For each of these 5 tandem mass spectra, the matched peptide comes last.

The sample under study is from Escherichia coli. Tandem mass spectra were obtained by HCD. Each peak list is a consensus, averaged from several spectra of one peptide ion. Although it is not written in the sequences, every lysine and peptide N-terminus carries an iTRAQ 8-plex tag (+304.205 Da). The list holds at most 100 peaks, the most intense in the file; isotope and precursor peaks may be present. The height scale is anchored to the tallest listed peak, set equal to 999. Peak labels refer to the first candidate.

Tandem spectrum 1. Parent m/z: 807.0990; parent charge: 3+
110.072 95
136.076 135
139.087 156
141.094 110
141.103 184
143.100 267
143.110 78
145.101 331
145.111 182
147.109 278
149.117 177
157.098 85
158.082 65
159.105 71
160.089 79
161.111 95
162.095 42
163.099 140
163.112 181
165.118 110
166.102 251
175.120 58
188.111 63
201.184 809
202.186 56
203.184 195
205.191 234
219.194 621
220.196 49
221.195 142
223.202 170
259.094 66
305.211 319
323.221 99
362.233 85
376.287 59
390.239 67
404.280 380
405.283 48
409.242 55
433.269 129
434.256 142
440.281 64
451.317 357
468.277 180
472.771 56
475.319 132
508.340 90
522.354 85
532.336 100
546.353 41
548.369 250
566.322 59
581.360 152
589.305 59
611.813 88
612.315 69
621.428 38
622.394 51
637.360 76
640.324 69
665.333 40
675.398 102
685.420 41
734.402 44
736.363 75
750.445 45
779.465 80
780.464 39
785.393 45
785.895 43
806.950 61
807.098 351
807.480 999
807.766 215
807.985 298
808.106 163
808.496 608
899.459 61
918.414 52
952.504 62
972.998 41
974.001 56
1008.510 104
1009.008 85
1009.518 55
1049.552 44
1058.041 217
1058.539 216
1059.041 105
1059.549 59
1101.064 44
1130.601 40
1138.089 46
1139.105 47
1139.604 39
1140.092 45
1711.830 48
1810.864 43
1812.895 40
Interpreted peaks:
- 305.211: tag ion
- 376.287: a1
- 390.239: y4++
- 404.280: b1
- 405.283: b1 13C
- 451.317: y1
- 475.319: b2
- 508.340: y2
- 622.394: b3
- 734.402: y10++
- 779.465: y4
- 780.464: y4 13C
- 807.098: precursor+++
- 899.459: y14++
- 952.504: b7
- 972.998: y15++
- 1008.510: y16++
- 1009.008: y16++ 13C
- 1009.518: y16++ 13C2
Peptide candidates:
1) VAFSGGEFQLNADRDGK: 0.90

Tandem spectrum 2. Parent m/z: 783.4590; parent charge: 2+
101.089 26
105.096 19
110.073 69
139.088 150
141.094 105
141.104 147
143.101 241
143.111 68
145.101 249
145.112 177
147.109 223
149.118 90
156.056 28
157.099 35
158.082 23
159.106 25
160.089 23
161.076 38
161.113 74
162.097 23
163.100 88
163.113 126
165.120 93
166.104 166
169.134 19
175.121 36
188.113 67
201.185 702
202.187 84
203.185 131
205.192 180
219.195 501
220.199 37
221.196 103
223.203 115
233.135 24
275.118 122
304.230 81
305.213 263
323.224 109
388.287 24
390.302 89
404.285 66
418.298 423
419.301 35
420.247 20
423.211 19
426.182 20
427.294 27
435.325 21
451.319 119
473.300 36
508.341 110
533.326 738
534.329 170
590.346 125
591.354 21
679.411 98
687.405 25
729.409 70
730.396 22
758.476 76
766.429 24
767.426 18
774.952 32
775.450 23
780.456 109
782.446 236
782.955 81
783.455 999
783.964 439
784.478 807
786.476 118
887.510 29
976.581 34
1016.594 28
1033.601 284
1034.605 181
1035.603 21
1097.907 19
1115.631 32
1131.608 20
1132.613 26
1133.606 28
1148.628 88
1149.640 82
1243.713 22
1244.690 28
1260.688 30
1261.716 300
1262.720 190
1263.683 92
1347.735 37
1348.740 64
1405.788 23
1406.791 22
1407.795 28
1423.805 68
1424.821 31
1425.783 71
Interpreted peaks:
- 305.213: tag ion
- 390.302: a1
- 418.298: b1
- 419.301: b1 13C
- 451.319: y1
- 508.341: y2
- 533.326: b2
- 534.329: b2 13C
- 590.346: b3
- 591.354: b3 13C
- 679.411: y4
- 687.405: b4
- 758.476: a5
- 774.952: precursor-NH3++
- 775.450: precursor-NH3++ 13C
- 780.456: y5
- 783.455: precursor++
- 783.964: precursor++ 13C
- 784.478: precursor++ 13C2
- 786.476: b5
- 887.510: b6
- 976.581: y7
- 1016.594: y8-NH3
- 1033.601: y8
- 1034.605: y8 13C
- 1035.603: y8 13C2
- 1115.631: b9
- 1131.608: y9-NH3
- 1132.613: y9-NH3 13C
- 1133.606: y9-NH3 13C2
- 1148.628: y9
- 1149.640: y9 13C
Peptide candidates:
1) LDGPVTGNGK: 0.99

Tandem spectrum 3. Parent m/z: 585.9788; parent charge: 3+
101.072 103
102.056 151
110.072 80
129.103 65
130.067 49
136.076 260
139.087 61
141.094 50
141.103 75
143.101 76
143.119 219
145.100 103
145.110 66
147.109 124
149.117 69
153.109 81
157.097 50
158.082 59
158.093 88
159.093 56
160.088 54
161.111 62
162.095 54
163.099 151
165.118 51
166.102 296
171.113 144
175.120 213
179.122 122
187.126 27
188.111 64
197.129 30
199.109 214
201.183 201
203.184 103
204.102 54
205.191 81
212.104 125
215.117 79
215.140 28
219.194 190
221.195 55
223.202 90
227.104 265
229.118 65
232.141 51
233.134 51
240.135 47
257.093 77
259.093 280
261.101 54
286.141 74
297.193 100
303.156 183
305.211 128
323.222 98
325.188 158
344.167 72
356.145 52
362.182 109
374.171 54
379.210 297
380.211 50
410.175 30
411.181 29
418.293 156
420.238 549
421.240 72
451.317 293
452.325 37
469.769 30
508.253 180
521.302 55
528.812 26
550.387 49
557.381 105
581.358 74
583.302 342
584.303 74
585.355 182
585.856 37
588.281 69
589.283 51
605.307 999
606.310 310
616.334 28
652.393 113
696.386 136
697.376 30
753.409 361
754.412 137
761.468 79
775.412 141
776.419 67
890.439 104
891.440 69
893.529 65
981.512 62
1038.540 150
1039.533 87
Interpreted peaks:
- 102.056: imm E
- 136.076: imm Y
- 158.093: y1-NH3
- 175.120: y1
- 215.117: y2-NH3
- 232.141: y2
- 286.141: internal GID
- 303.156: y5++
- 305.211: tag ion
- 362.182: y3-NH3
- 374.171: internal PEF
- 379.210: y3
- 380.211: y3 13C
- 420.238: b1
- 421.240: b1 13C
- 508.253: y4
- 583.302: b2
- 584.303: b2 13C
- 588.281: y5-NH3
- 589.283: y5-NH3 13C
- 605.307: y5
- 606.310: y5 13C
- 696.386: b3
- 753.409: b4
- 754.412: b4 13C
- 775.412: y7
- 776.419: y7 13C
- 890.439: y8
- 891.440: y8 13C
- 981.512: b6
- 1038.540: b7
- 1039.533: b7 13C
Peptide candidates:
1) N[Deamidated]YLGIDGIPEFGR: 0.99

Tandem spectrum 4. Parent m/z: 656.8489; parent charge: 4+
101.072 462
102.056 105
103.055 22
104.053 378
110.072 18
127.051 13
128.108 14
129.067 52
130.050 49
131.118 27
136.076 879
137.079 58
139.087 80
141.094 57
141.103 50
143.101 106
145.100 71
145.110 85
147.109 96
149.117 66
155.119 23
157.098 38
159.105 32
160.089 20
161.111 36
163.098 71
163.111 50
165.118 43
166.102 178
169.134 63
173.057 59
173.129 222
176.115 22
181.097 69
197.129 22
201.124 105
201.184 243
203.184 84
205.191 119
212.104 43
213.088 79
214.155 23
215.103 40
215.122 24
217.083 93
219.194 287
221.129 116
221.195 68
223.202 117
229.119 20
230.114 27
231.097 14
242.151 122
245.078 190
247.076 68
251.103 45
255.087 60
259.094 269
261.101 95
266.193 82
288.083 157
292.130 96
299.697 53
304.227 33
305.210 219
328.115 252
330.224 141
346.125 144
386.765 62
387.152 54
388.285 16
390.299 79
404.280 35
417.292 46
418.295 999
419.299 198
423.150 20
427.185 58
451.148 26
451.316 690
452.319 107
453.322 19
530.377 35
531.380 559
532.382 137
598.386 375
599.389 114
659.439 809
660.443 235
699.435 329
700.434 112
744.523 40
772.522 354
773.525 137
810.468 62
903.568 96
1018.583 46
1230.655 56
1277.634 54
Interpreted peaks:
- 101.072: imm Q
- 102.056: imm E
- 104.053: imm M
- 136.076: imm Y
- 137.079: imm Y 13C
- 173.057: internal DG
- 173.129: internal TV-CO
- 201.124: internal TV
- 212.104: internal QT-H2O
- 213.088: internal ET-H2O
- 214.155: internal IQ-CO
- 215.103: internal VD
- 217.083: internal N[Deamidated]E-CO
- 230.114: internal QT
- 231.097: internal ET
- 242.151: internal IQ
- 245.078: internal N[Deamidated]E
- 247.076: internal MN[Deamidated]
- 288.083: internal DGD
- 292.130: internal YQ
- 299.697: y2++
- 305.210: tag ion
- 328.115: internal N[Deamidated]ET-H2O
- 346.125: internal N[Deamidated]ET
- 387.152: internal VDGD
- 390.299: a1
- 418.295: b1
- 419.299: b1 13C
- 451.148: internal DGDY
- 451.316: y1
- 452.319: y1 13C
- 453.322: y1 13C2
- 531.380: b2
- 532.382: b2 13C
- 598.386: y2
- 599.389: y2 13C
- 659.439: b3
- 660.443: b3 13C
- 699.435: y3
- 700.434: y3 13C
- 744.523: a4
- 772.522: b4
- 773.525: b4 13C
- 810.468: y4-NH3
- 903.568: b5
- 1018.583: b6
- 1277.634: y8
Peptide candidates:
1) LIQLMN[Deamidated]ETVDGDYQTFK: 0.99

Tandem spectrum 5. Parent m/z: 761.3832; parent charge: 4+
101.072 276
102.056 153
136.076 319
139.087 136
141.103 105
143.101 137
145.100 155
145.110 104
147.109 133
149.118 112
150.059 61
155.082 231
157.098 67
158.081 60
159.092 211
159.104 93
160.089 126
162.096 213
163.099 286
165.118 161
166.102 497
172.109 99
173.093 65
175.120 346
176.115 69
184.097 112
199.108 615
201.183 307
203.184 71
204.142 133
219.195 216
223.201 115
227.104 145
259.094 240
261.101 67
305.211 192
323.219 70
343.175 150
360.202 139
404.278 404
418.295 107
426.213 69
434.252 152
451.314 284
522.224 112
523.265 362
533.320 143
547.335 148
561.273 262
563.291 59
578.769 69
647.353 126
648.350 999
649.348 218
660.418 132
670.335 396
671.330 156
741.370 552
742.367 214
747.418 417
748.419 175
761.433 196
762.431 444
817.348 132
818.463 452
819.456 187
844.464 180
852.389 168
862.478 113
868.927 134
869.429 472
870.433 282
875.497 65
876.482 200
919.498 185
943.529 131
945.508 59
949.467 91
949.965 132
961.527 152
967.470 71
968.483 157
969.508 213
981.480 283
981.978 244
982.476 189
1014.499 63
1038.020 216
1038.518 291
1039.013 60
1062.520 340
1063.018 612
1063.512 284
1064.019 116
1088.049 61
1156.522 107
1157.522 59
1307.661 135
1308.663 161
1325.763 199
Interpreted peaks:
- 101.072: imm Q
- 102.056: imm E
- 136.076: imm Y
- 175.120: y1
- 305.211: tag ion
- 343.175: y3-NH3
- 360.202: y3
- 404.278: b1
- 523.265: y4
- 533.320: b2
- 648.350: b3
- 649.348: b3 13C
- 670.335: y5
- 671.330: y5 13C
- 741.370: y6
- 742.367: y6 13C
- 747.418: b4
- 748.419: b4 13C
- 818.463: b5
- 819.456: b5 13C
- 852.389: y7-NH3
- 869.429: y7
- 870.433: y7 13C
- 919.498: b6
- 949.467: y16++
- 949.965: y16++ 13C
- 968.483: y8
- 981.480: b15++
- 981.978: b15++ 13C
- 982.476: b15++ 13C2
- 1038.020: b16++
- 1038.518: b16++ 13C
- 1039.013: b16++ 13C2
- 1062.520: y18++
- 1063.018: y18++ 13C
- 1063.512: y18++ 13C2
- 1064.019: y18++ 13C3
- 1307.661: y11
- 1308.663: y11 13C
Peptide candidates:
1) VEDVATPEGFDRDPELVQAFYNAR: 0.99